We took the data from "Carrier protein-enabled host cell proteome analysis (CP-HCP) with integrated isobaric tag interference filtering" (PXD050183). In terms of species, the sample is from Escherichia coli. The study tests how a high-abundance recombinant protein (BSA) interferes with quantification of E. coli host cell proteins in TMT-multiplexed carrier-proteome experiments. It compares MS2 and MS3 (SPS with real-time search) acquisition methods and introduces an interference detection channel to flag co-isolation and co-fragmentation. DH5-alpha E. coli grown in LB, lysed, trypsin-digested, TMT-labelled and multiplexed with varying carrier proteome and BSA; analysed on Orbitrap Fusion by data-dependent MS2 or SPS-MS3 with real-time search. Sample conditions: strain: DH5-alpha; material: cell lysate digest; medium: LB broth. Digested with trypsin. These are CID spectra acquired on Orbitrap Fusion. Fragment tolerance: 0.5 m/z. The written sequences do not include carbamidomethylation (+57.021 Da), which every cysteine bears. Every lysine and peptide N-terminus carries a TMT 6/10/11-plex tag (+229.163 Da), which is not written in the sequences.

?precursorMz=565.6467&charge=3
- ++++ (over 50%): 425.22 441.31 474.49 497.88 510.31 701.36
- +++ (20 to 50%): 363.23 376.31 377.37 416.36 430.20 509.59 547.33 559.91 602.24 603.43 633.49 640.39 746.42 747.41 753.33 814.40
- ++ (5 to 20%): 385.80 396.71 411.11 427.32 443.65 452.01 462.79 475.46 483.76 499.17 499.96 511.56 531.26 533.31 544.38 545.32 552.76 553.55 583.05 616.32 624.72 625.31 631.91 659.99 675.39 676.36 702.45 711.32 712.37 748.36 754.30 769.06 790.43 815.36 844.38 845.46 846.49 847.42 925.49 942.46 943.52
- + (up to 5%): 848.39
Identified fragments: 416.36 (y3), 531.26 (y4), 602.24 (y5), 701.36 (y6), 814.40 (y7), 942.46 (y8), 633.49 (y10(2+)), 430.20 (b2), 616.32 (b3), 753.33 (b4), 377.37 (b4(2+)), 441.31 (b5(2+)), 497.88 (b6(2+)), 547.33 (b7(2+)), 640.39 (b9(2+)), 925.49 (y8-17), 462.79 (y8-18(2+)), 559.91 (prec-18(3+)), 702.45 (y6 M+1), 754.30 (b4 M+1), 815.36 (y7 M+1), 943.52 (y8 M+1)
Call: AEWHQLVADLQR, 99%
Modifications: only the fixed ones | Molecular formula: C73[13C]4H120N21[15N]O21 | Precursor mass error: +4.7 ppm | Protein match: Acetolactate synthase isozyme 1 large subunit (ilvB, P08142) | Protein's organism: Escherichia coli | Residues whose order the peaks leave open: A1-E2, L10-R12